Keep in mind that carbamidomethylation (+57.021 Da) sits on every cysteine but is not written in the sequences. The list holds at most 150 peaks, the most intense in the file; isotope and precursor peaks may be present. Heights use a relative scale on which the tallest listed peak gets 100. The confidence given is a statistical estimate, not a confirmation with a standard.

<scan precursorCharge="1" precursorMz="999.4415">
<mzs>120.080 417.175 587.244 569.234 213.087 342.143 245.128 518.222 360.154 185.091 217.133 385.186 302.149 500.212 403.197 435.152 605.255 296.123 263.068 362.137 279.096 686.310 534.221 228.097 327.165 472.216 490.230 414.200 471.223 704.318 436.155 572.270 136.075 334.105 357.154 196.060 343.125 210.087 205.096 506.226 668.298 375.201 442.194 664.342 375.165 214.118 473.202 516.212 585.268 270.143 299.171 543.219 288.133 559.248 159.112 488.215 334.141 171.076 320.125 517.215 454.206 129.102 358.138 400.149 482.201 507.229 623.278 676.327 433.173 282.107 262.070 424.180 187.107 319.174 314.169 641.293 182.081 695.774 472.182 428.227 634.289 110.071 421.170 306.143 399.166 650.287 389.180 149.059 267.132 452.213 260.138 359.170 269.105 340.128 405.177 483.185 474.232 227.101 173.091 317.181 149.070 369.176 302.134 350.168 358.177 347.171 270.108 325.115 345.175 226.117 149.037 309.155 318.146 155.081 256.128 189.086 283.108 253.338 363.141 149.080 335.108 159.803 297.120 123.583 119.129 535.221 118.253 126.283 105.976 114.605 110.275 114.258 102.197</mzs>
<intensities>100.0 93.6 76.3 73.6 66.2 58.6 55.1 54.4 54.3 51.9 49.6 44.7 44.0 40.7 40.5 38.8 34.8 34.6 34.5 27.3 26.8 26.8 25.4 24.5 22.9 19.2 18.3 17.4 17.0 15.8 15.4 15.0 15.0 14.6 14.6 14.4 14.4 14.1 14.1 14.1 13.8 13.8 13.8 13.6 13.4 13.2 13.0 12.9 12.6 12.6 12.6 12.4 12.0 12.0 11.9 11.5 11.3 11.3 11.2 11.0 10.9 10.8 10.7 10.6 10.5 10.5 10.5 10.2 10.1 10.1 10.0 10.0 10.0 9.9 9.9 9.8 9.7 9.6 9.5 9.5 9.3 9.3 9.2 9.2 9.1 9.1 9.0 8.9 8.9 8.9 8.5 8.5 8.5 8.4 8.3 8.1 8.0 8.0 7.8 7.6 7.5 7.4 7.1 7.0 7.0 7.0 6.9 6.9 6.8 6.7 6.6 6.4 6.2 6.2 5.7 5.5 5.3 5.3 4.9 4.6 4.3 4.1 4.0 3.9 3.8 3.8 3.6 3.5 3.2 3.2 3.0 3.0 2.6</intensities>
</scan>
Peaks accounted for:
182.081: y1
296.123: y2
213.087: b2
360.154: b3
417.175: b4
518.222: b5
605.255: b6
704.318: b7
399.166: b4-H2O
500.212: b5-H2O
587.244: b6-H2O
686.310: b7-H2O
185.091: a2
389.180: a4
490.230: a5
676.327: a7
288.133: int(FGT-H2O)
302.149: int(PFG)
306.143: int(FGT)
345.175: int(GTSV)
403.197: int(PFGT)
120.080: Imm-F
136.075: Imm-Y
Shortlist:
1) DPFGTSVNY | firm
Modified residues: none; Molecular formula: C45H62N10O16; Mass error: -0.3 ppm; Explained intensity: 37%; Backbone bonds with an ion: 7 of 8; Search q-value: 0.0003; From protein: tRNA (guanine(27)-N(2))-dimethyltransferase (TRMT1L, Q7Z2T5); Residues: 373-381; Order taken from the database: D1-P2

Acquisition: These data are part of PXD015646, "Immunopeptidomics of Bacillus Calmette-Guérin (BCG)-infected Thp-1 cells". Recorded for this sample: organism: Homo sapiens infected with Mycobacterium bovis BCG; strain: THP-1; material: macrophage-like cells (PMA-differentiated); treatment: infection with BCG-GFP; extract: HLA class I-bound peptides (W6/32 immunoprecipitation); fraction: pooled odd HPLC fractions. Which protease was used? None; the peptides were measured undigested. Which instrument? Orbitrap Fusion Lumos.